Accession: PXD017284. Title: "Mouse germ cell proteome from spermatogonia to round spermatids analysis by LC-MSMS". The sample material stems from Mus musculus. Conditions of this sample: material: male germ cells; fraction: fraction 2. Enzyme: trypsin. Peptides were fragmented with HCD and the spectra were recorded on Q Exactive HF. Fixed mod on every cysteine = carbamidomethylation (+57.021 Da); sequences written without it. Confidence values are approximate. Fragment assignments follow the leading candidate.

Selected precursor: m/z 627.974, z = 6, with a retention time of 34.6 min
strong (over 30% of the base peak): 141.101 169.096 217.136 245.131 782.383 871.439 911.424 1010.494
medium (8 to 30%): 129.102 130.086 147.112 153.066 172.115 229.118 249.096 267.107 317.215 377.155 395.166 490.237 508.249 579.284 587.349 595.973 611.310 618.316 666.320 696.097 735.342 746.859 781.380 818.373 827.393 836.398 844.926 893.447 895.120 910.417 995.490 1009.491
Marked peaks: 129.102: y1-H2O, 130.086: y1-NH3, 141.101: int PA-CO, 147.112: y1, 169.096: int PA, 249.096: b2-H2O, 267.107: b2, 317.215: y3, 377.155: b3-H2O, 395.166: b3, 490.237: b4-H2O, 508.249: b4, 579.284: b5, 587.349: y7, 595.973: y17³⁺, 666.320: b6, 735.342: b7-H2O, 746.859: y14²⁺, 836.398: b8-H2O, 844.926: y16²⁺, 871.439: y25³⁺, 893.447: y17²⁺, 895.120: y26³⁺
Proposed peptide: EHQLASSTEPASSSRPPSQPPVPRPEHCEGAAAGLK (fairly high)
Mods: only the fixed ones | Molecular formula: C158H252N50O55S | Intensity explained: 50% | Backbone bonds with an ion: 13 of 35 | Observed mass: 3761.800 Da | Residues the ladder does not order: E1-H2, S7-P10, S12-Q19, P21-V22, P23-E29, G30-A33, G34-L35